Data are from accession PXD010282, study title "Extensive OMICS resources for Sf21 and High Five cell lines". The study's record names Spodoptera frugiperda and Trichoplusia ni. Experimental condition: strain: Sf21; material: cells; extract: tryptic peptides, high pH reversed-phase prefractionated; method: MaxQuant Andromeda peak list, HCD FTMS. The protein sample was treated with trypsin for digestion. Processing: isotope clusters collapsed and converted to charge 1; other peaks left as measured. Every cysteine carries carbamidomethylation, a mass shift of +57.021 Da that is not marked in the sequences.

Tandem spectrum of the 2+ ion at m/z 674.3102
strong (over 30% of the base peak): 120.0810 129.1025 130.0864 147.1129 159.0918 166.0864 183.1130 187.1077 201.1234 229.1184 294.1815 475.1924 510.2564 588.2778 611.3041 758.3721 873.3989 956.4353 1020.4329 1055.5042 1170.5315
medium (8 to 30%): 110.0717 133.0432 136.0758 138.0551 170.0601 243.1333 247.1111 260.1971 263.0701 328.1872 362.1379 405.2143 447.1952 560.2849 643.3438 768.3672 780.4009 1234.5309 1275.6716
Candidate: IDVM(+15.99)DFTSEFK, probability 99%
Elemental formula: C60H90N12O21S
Monoisotopic mass: 1346.6064 Da
Precursor mass error: -0.4 ppm
Backbone bonds with an ion: 9 of 10
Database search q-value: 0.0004
Explained peaks: imm. F (120.0810) | y1-18 (129.1025) | y1-17 (130.0864) | y1 (147.1129) | a2 (201.1234) | b2 (229.1184) | int. VM(+15.99) (247.1111) | int. M(+15.99)D (263.0701) | y2 (294.1815) | b3 (328.1872) | int. DVM(+15.99) (362.1379) | y3-18 (405.2143) | y4 (510.2564) | y5 (611.3041) | y6 (758.3721) | y7 (873.3989) | y8-64 (956.4353) | y8 (1020.4329) | y9-64 (1055.5042) | y10-64 (1170.5315) | y10 (1234.5309)